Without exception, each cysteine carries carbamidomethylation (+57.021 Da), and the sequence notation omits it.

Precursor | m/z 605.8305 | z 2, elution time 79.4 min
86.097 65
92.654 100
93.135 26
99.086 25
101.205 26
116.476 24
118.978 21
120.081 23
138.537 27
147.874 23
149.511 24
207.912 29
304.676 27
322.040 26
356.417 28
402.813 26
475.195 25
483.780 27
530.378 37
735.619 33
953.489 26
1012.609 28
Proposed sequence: RTQLDEIHAK
ID confidence: toss-up, 60%
Alternatives: nothing close
Observed mass: 1209.646 Da
Matched peaks: 86.097 [immonium L/I], 953.489 [y8]

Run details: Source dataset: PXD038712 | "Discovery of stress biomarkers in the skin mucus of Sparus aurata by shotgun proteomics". In terms of species, the sample is from Sparus aurata. Conditions of this sample: material: skin mucus; treatment: hypoxia. The enzyme used for digestion was trypsin. Instrument used: Q Exactive.